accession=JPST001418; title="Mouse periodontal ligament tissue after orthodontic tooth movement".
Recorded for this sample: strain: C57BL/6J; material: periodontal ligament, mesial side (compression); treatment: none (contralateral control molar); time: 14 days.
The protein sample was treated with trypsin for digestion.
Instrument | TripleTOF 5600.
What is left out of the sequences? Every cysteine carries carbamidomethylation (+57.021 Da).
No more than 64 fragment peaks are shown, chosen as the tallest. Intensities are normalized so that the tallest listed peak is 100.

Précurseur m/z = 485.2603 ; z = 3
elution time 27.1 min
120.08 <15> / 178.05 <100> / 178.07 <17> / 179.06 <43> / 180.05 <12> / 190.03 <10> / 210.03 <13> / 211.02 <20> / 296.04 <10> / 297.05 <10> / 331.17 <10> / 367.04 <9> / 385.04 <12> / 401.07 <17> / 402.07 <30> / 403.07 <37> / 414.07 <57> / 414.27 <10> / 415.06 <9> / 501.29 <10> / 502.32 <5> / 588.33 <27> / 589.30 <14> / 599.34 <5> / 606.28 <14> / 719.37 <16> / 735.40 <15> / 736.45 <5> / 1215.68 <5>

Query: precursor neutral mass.
(m/z − 1.00728) × 3 = 1452.759 Da.

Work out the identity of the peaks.
y6 588.33, b6 719.37, y7 735.40, b5 606.28, y4 414.27

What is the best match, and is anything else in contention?
SKDFQLFSSPLGK
Confidence in the match: confident, 99%

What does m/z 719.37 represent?
The signal at m/z 719.37 corresponds to b6, namely the first 6 residues (SKDFQL), charge 1+.